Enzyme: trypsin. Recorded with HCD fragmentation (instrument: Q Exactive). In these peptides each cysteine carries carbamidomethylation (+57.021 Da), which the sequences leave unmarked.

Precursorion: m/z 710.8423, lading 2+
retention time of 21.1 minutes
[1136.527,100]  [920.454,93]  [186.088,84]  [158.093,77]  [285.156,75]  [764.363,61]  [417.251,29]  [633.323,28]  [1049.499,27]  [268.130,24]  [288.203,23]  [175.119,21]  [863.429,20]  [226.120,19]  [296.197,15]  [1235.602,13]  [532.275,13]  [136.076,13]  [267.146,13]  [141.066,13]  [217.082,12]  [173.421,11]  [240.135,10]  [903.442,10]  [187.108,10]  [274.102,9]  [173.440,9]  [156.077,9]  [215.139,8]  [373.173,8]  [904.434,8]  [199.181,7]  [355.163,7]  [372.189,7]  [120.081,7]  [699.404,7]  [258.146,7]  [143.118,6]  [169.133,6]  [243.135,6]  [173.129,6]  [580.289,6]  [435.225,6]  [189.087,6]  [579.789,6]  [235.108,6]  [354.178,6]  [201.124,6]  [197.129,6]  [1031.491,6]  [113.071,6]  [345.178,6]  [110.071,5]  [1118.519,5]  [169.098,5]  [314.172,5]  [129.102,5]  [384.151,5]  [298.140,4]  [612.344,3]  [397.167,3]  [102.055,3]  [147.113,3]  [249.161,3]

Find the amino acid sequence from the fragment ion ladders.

The precursor ion (m/z 710.8423, charge 2+) has a neutral mass of 1419.670 Da.

For the y series, read from the C-terminus and start from water plus a proton (19.018):
y1 175.119: +156.101 = R
y2 288.203: +113.084 = L/I
y3 417.251: +129.048 = E
y4 532.275: +115.024 = D
y5 633.323: +101.048 = T
y6 764.363: +131.040 = M
y7 863.429: +99.066 = V
y8 920.454: +57.025 = G
y9 1049.499: +129.045 = E
y10 1136.527: +87.028 = S
y11 1235.602: +99.075 = V
Going from the last y ion to the whole peptide (MH+): 185.08 = a mass that would fit A + N, or G + Q

b series from the N-terminal end, starting value H+ (1.007):
b2 186.088: +185.081 = a mass that would fit A + N, or G + Q
b3 285.156: +99.068 = V
b4 372.189: +87.033 = S

Result: [gap 185.081]VSEGVMTDELR, incomplete where a mass is shown. Mass does not tell L from I, so L stands for either.

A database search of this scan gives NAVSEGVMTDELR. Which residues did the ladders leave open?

- NA: calculated 185.080, observed 185.081
Total: 1419.666 Da calculated, 1419.670 Da from the precursor.

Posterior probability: 0.99
Ions assigned:
102.055,E immonium
158.093,a2
169.098,int VS-H2O
175.119,y1
186.088,b2
187.108,int VS
189.087,int SE-CO
215.139,int EL-CO
217.082,int SE
240.135,int AVS-H2O
243.135,int EL
258.146,int AVS
267.146,b3-H2O
268.130,b3-NH3
274.102,int SEG
285.156,b3
288.203,y2
354.178,b4-H2O
355.163,b4-NH3
372.189,b4
373.173,int VSEG
417.251,y3
532.275,y4
633.323,y5
764.363,y6
863.429,y7
920.454,y8
1031.491,y9-H2O
1049.499,y9
1118.519,y10-H2O
1136.527,y10
1235.602,y11